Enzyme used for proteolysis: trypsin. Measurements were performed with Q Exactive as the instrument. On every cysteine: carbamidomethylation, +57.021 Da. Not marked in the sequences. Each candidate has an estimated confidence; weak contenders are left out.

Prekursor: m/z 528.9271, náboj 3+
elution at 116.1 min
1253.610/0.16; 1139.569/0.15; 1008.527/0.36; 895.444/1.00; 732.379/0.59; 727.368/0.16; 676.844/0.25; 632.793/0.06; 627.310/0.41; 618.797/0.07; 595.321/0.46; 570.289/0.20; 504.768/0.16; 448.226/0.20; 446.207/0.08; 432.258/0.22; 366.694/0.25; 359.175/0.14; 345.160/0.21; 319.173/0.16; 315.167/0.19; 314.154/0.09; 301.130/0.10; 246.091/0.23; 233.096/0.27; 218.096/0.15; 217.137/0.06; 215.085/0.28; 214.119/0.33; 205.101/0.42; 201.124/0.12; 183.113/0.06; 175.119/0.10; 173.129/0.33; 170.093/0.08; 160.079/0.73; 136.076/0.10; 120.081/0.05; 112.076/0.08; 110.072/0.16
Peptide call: MTVNMIYHYLGSR, 99%
Bond coverage: 11 of 12 | Precursor neutral mass: 1583.759 Da
Interpreted peaks:
175.119 → y1
319.173 → y3
432.258 → y4
595.321 → y5
732.379 → y6
366.694 → y6++
895.444 → y7
448.226 → y7++
1008.527 → y8
504.768 → y8++
1139.569 → y9
570.289 → y9++
1253.610 → y10
627.310 → y10++
676.844 → y11++
727.368 → y12++
233.096 → b2
446.207 → b4
618.797 → y10-NH3++
215.085 → b2-H2O
314.154 → b3-H2O
205.101 → a2
173.129 → int(TV-CO)
183.113 → int(TV-H2O)
201.124 → int(TV)
214.119 → int(VN)
218.096 → int(NM-CO)
246.091 → int(NM)
301.130 → int(YH)
315.167 → int(TVN)
345.160 → int(VNM)
359.175 → int(NMI)
110.072 → immonium H
136.076 → immonium Y